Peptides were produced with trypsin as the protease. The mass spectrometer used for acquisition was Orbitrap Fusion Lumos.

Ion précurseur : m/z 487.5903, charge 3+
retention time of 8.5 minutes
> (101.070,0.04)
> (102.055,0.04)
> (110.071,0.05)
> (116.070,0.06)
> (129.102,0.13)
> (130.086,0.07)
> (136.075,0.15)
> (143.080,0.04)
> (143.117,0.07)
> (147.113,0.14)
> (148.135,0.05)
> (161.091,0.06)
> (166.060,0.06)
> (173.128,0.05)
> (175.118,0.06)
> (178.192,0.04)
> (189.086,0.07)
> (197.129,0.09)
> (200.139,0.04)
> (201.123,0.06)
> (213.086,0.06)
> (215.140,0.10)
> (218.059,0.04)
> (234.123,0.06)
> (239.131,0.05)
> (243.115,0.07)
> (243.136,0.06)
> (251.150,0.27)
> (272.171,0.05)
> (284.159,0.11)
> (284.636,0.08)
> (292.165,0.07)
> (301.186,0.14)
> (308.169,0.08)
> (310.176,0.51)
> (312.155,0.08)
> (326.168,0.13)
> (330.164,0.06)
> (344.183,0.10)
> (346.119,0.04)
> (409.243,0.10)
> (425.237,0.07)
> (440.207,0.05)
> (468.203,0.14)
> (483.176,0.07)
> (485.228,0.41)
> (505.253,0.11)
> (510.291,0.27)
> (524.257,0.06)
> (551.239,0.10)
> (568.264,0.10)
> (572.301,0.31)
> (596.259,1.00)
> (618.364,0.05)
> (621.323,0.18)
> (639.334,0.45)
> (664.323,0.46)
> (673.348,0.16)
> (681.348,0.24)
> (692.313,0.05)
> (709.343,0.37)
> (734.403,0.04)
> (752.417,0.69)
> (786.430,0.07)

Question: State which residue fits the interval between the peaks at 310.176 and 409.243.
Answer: The residue matching the gap of 99.067 is valine (V), residue mass 99.068.

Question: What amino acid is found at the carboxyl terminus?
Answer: K (lysine).

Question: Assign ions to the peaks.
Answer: 101.07 Imm-Q, 102.06 Imm-E, 110.07 Imm-H, 129.10 y1-H2O, 130.09 y1-NH3, 136.08 Imm-Y, 147.11 y1, 173.13 int TV-CO, 201.12 int TV, 218.06 int GC[Carbamidomethyl], 251.15 b2, 292.17 y2-H2O, 308.17 b3, 310.18 y2, 312.16 int ETV-H2O, 326.17 int LET-H2O, 330.16 int ETV, 344.18 int LET, 346.12 int GC[Carbamidomethyl]Q, 409.24 y3, 440.21 a4, 468.20 b4, 483.18 int HGC[Carbamidomethyl]Q, 510.29 y4, 568.26 a5, 596.26 b5, 621.32 y5-H2O, 639.33 y5, 681.35 a6, 692.31 b6-NH3, 709.34 b6, 734.40 y6-H2O, 752.42 y6

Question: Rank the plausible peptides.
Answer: {"IHGC[Carbamidomethyl]QILETVYK": "99%"}

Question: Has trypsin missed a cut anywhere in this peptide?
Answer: None.

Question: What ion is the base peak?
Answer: At m/z 596.259 the ion is b5, which denotes the first 5 residues (IHGCQ), charge 1+.